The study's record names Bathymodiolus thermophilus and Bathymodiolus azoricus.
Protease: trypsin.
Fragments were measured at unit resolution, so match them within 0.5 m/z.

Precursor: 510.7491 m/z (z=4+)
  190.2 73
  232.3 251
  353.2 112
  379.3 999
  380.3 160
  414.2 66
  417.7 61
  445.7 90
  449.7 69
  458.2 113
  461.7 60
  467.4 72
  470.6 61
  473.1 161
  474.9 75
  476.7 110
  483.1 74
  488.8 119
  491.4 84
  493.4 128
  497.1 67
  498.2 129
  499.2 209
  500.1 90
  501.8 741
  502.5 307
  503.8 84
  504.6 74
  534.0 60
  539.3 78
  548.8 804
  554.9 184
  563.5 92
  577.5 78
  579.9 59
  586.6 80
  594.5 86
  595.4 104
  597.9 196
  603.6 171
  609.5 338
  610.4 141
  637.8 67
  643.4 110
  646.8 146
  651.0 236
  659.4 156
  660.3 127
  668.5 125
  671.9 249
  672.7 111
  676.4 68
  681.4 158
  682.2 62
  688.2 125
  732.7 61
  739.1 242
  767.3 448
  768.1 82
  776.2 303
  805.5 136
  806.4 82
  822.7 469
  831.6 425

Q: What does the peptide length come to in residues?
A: Number of residues: 17.

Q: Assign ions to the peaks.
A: 190.2 y3++; 232.3 y2; 353.2 b6++; 379.3 y3; 380.3 y3 iso1; 414.2 b4; 417.7 b7++; 488.8 y12+++; 501.8 b8-H2O++ or y9-H2O++; 577.5 b5; 603.6 y10++ or b15+++; 668.5 y11++; 681.4 b11++; 739.1 b12++; 767.3 b13++; 831.6 b14++

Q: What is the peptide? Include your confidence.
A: KLTAYQEWHGFDGQFGR 99%

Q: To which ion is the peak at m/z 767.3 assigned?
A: m/z 767.3, ion b13++, the first 13 residues (KLTAYQEWHGFDG), charge 2+.